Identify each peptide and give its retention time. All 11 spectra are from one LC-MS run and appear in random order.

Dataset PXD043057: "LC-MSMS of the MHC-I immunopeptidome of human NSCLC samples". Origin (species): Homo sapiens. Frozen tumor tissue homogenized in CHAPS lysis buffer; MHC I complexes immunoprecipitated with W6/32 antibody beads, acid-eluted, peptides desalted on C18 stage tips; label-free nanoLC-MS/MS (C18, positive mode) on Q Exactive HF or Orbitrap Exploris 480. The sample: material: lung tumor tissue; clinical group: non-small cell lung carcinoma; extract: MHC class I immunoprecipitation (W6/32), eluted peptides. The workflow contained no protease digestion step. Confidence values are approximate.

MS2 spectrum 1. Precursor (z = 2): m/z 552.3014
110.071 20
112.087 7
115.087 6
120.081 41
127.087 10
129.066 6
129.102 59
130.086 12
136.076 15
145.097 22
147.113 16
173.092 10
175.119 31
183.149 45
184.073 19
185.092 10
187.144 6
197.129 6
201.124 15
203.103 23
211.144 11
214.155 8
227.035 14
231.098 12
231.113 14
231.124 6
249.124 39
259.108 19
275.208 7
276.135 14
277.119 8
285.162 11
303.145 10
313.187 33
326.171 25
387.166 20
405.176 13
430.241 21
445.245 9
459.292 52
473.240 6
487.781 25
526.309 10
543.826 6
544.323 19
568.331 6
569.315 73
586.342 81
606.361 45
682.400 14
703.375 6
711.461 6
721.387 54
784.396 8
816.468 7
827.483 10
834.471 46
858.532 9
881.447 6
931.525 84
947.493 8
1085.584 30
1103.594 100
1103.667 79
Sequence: EFQIPGRTR
Posterior probability: 0.98
Ion assignments:
112.087	imm(R-NH3)
120.081	imm(F)
175.119	y1
249.124	a2
259.108	b2-H2O
277.119	b2
285.162	y5-NH3²⁺
387.166	b3-H2O
405.176	b3
487.781	y8²⁺
568.331	y5-H2O
569.315	y5-NH3
586.342	y5
682.400	y6-NH3
827.483	y7
1103.594	p
Further peaks fit a co-eluting peptide: ATPLDFPSKK, charge 2, m/z 552.31; its peaks: y1 147.113, b2 173.092, y2 275.208, y4 459.292, y5 606.361, y6 721.387, y7 834.471, y8 931.525
RT (min): 36.1

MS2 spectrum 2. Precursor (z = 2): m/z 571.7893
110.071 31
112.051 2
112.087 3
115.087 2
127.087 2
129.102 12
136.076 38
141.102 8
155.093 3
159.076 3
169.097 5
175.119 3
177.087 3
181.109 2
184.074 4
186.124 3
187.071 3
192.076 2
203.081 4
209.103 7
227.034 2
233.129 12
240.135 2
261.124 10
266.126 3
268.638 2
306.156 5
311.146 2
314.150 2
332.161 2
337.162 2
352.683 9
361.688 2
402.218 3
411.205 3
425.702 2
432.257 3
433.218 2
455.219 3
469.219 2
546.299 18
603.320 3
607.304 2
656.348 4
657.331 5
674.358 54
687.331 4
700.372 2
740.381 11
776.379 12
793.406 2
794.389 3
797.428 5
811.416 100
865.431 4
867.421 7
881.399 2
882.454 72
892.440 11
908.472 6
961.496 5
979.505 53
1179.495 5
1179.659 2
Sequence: YPAHQNRVSA
Posterior probability: 0.99
Ion assignments:
110.071	imm(H)
112.087	imm(R-NH3)
136.076	imm(Y)
141.102	internal-PA-CO
159.076	y2-H2O
169.097	internal-PA
177.087	y2
181.109	internal-AH-CO
209.103	internal-AH
233.129	a2
261.124	b2
266.126	internal-HQ
306.156	internal-PAH
314.150	b3-H2O
332.161	b3
337.162	internal-AHQ
425.702	b7-NH3²⁺
432.257	y4
433.218	y8-NH3²⁺
469.219	b4
546.299	y5
656.348	y6-H2O
657.331	y6-NH3
674.358	y6
793.406	y7-H2O
794.389	y7-NH3
811.416	y7
865.431	y8-NH3
867.421	b7
882.454	y8
961.496	y9-H2O
979.505	y9
RT (min): 15.3

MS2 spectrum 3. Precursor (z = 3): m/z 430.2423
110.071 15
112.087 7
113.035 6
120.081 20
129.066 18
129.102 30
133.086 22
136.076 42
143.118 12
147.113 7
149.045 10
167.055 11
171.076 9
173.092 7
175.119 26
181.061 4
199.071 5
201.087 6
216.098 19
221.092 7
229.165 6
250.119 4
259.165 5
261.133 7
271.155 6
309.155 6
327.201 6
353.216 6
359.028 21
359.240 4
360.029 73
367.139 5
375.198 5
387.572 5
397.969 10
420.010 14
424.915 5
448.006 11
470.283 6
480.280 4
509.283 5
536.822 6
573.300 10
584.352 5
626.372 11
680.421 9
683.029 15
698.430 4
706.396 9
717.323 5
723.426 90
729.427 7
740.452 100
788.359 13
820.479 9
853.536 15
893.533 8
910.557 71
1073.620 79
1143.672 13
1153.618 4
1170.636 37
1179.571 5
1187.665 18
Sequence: TNYGIPQRALR
Posterior probability: 0.99
Ion assignments:
112.087	imm(R-NH3)
136.076	imm(Y)
175.119	y1
199.071	b2-NH3
216.098	b2
221.092	internal-YG
359.240	y3
626.372	y5-NH3
723.426	y6-NH3
740.452	y6
853.536	y7
893.533	y8-NH3
910.557	y8
1073.620	y9
1170.636	y10-NH3
1187.665	y10
RT (min): 35.1

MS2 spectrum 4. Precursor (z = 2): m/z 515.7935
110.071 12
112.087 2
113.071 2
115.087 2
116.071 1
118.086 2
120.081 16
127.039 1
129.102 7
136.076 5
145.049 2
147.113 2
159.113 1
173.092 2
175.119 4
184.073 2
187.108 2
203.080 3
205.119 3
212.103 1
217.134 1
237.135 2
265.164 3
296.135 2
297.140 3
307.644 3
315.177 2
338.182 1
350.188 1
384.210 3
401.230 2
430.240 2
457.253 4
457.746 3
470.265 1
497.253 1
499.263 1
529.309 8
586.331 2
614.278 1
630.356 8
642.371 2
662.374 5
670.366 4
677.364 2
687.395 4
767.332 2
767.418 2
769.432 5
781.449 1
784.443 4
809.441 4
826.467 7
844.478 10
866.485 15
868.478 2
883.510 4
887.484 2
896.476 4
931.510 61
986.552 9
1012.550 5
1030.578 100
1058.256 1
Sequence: FPRTPARSV
Posterior probability: 0.99
Ion assignments:
112.087	imm(R-NH3)
118.086	y1
120.081	imm(F)
187.108	y2-H2O
205.119	y2
217.134	a2
315.177	internal-ARS
401.230	b3
457.253	b8²⁺
529.309	y5
630.356	y6
642.371	a6
670.366	b6
769.432	y7-NH3
809.441	b7-NH3
826.467	b7
866.485	y8-NH3
883.510	y8
896.476	b8-NH3
1030.578	p
RT (min): 27.3

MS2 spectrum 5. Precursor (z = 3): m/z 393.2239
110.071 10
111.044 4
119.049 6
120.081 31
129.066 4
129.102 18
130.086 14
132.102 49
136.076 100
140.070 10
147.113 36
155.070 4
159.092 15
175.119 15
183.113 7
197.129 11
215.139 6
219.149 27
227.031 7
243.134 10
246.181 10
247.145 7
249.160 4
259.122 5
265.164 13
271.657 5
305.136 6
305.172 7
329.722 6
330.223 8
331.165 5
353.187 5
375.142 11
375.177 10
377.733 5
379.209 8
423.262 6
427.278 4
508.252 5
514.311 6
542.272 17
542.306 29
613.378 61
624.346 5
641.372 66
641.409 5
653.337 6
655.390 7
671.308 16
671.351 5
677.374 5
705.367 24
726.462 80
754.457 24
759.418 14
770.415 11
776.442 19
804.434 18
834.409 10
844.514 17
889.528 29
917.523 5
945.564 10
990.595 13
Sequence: KRQEVIYEL
Posterior probability: 0.99
Ion assignments:
132.102	y1
136.076	imm(Y)
243.134	y2-H2O
271.657	b4²⁺
377.733	b6²⁺
514.311	a4
542.306	b4
613.378	a5
624.346	b5-NH3
641.372	b5
726.462	a6
754.457	b6
889.528	a7
917.523	b7
RT (min): 50.1

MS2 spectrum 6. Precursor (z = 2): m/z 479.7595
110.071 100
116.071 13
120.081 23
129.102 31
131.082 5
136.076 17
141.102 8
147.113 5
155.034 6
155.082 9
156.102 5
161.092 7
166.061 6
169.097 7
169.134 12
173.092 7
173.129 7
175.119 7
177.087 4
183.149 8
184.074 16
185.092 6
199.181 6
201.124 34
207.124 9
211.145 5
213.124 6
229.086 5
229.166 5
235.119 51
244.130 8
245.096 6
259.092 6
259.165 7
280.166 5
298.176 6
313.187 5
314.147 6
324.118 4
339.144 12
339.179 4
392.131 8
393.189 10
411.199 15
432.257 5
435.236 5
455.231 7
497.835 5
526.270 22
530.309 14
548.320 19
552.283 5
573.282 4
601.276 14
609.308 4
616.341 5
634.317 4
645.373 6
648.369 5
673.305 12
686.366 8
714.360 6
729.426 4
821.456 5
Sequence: HPSLLPHSA
Posterior probability: 0.99
Ion assignments:
110.071	imm(H)
177.087	y2
207.124	a2
235.119	b2
280.166	internal-PSL-H2O
298.176	internal-PSL
314.147	y3
393.189	y4-H2O
411.199	y4
435.236	b4
530.309	b5-H2O
548.320	b5
645.373	b6
821.456	y8
RT (min): 32.9

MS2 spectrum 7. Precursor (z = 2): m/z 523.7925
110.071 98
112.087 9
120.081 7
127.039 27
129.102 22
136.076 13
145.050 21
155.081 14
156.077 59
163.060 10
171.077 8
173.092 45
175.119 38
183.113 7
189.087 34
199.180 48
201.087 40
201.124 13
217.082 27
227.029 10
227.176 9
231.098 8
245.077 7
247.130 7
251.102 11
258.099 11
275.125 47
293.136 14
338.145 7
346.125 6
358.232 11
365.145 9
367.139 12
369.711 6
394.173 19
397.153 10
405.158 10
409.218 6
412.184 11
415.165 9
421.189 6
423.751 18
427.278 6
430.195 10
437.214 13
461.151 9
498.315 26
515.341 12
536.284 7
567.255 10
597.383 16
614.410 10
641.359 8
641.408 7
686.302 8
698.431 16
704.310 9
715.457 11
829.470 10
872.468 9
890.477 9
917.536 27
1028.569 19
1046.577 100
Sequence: EAMTVAIRR
Posterior probability: 0.99
Ion assignments:
112.087	imm(R-NH3)
173.092	a2
175.119	y1
201.087	b2
358.232	y6²⁺
415.165	b4-H2O
423.751	y7²⁺
427.278	y3-NH3
498.315	y4-NH3
515.341	y4
597.383	y5-NH3
614.410	y5
698.431	y6-NH3
715.457	y6
829.470	y7-NH3
872.468	b8
917.536	y8
1046.577	p
RT (min): 30.0

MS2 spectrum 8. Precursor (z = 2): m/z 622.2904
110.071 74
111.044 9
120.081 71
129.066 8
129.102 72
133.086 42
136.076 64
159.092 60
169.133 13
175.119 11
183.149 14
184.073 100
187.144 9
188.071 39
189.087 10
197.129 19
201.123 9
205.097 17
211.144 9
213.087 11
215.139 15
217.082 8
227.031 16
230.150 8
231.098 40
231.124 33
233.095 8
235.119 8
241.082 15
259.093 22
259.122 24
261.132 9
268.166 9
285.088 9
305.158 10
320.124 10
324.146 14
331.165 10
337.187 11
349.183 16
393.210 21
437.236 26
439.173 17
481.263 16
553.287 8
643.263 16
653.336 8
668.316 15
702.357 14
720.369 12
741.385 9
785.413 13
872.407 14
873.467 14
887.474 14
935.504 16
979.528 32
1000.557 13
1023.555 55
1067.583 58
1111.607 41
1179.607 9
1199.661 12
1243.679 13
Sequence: EEITKHWDW
Posterior probability: 0.99
Ion assignments:
110.071	imm(H)
159.092	imm(W)
205.097	y1
231.098	a2
241.082	b2-H2O
259.093	b2
320.124	y2
643.263	y4
720.369	b6-H2O
872.407	y6
RT (min): 54.4

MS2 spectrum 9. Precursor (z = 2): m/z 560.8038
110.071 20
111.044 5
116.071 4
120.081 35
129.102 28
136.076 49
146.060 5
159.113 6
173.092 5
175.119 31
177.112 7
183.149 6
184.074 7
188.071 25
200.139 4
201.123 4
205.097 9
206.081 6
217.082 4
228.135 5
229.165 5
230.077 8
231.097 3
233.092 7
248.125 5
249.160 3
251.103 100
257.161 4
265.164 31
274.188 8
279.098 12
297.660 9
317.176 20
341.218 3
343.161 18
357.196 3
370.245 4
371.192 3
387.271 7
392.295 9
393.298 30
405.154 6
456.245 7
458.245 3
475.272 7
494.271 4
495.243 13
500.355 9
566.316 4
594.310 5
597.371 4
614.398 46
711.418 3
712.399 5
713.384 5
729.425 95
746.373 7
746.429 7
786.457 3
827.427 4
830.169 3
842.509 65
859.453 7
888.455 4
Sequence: DYIDNLLVR
Posterior probability: 0.99
Ion assignments:
136.076	imm(Y)
175.119	y1
200.139	internal-NL-CO
228.135	internal-NL
230.077	internal-DN
251.103	a2
257.161	y2-NH3
274.188	y2
279.098	b2
341.218	internal-NLL
343.161	internal-IDN
370.245	y3-NH3
387.271	y3
456.245	internal-IDNL
500.355	y4
597.371	y5-NH3
614.398	y5
711.418	y6-H2O
712.399	y6-NH3
729.425	y6
842.509	y7
RT (min): 64.3

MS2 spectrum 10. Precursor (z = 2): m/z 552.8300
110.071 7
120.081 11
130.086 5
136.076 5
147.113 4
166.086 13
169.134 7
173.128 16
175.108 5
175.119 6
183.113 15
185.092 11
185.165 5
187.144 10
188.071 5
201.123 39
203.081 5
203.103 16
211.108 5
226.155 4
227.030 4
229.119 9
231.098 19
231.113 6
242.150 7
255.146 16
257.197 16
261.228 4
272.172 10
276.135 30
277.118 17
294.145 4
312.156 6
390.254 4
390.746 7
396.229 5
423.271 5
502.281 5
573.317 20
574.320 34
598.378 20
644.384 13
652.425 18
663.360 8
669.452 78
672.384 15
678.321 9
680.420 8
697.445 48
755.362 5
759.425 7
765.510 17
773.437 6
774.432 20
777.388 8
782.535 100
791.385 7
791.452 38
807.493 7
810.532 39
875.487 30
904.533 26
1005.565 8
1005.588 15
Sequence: VTIFIRGGNK
Posterior probability: 0.99
Ion assignments:
120.081	imm(F)
130.086	y1-NH3
147.113	y1
173.128	a2
183.113	b2-H2O
201.123	b2
396.229	y7²⁺
644.384	y6
774.432	y7-NH3
791.452	y7
904.533	y8
1005.588	y9
RT (min): 38.4

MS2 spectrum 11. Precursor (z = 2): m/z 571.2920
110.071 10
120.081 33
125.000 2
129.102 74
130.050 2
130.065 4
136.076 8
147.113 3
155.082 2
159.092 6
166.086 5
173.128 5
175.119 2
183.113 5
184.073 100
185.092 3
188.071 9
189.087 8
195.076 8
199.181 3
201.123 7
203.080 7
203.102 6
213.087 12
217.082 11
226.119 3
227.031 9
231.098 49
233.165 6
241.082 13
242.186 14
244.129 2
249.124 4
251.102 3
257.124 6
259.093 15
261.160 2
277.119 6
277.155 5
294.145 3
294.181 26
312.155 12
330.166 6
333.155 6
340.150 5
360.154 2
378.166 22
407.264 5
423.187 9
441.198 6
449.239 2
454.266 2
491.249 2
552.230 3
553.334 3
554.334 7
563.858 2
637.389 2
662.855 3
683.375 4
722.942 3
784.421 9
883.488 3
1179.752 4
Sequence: EEVTEFLKF
Posterior probability: 0.99
Ion assignments:
120.081	imm(F)
166.086	y1
231.098	a2
241.082	b2-H2O
259.093	b2
277.155	y2-NH3
294.181	y2
330.166	a3
340.150	b3-H2O
360.154	internal-TEF-H2O
378.166	internal-TEF
407.264	y3
441.198	b4-H2O
491.249	internal-TEFL
554.334	y4
683.375	y5
784.421	y6
883.488	y7
RT (min): 73.9